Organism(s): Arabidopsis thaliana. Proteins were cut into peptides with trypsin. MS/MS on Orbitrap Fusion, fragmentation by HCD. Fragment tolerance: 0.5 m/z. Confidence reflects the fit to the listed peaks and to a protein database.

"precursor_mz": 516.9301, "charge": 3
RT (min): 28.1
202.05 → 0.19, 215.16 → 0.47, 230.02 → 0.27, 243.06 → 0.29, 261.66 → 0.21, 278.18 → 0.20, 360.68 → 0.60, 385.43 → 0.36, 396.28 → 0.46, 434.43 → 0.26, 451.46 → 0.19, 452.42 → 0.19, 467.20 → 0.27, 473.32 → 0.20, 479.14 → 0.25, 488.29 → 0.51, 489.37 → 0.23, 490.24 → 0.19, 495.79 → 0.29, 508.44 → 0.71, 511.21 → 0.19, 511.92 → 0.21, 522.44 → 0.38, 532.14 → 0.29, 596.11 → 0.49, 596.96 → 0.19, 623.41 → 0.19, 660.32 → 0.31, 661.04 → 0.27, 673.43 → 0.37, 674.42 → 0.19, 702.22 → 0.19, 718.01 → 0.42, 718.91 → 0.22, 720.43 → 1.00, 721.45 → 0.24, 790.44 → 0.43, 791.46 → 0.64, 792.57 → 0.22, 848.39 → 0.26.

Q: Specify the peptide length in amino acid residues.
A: Residues: 13.

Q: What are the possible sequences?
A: NDEKELM(ox)GKPLMK
Estimated confidence: 0.99

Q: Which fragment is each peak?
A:
| m/z | ion |
|---|---|
| 488.29 | y4 |
| 596.11 | y10^2 |
| 718.01 | y12^2 |
| 522.44 | b9-H2O^2 |
| 673.43 | y6 |
| 660.32 | y11^2 |
| 532.14 | y9^2 |
| 230.02 | b2 |
| 467.20 | b8^2 or y8^2 |
| 479.14 | y12^3 |
| 489.37 | y4+i |
| 278.18 | y2 |
| 202.05 | a2 |
| 674.42 | y6+i |
| 511.21 | p-H2O^3 |
| 702.22 | b12^2 |

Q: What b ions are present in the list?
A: b2 and b12.

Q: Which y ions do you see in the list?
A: y2, y4, y6, y9, y10, y11 and y12.

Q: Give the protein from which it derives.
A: Elongation factor 2 (LOS1, Q9ASR1), residues 307 to 319.

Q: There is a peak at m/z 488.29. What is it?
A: You are looking at y4 at m/z 488.29, which corresponds to the last 4 residues (PLMK), charge 1+.